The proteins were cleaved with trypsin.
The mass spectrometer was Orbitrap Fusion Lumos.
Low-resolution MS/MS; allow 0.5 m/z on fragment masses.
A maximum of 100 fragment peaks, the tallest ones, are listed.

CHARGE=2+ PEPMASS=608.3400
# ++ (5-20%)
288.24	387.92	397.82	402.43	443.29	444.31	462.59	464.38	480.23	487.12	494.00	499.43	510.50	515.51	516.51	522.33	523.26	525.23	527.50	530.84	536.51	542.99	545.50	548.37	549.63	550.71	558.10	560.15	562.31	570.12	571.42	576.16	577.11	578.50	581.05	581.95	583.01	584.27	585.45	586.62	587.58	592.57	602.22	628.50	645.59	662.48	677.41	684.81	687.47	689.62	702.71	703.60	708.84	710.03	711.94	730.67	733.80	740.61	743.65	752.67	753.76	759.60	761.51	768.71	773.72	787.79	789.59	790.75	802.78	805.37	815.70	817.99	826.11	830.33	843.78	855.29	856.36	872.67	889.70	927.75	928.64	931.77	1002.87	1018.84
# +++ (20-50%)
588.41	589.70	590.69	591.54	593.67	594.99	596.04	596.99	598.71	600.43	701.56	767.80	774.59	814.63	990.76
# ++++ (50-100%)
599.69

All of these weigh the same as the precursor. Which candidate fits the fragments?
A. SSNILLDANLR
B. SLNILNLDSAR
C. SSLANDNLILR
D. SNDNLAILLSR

Best fit: A

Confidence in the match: 0.98
Peak annotations:
- p-H2O++, 599.69
- y7+, 814.63
- y6+, 701.56
- y5+, 588.41
- b5+, 515.51
- y3+ or b4+, 402.43
- y6+ 13C, 702.71
- y7+ 13C, 815.70
- b6+, 628.50
- y5-NH3+, 571.42
- b5+ 13C, 516.51
- b7+, 743.65
- y8+, 927.75
- y2+, 288.24
- b9+, 928.64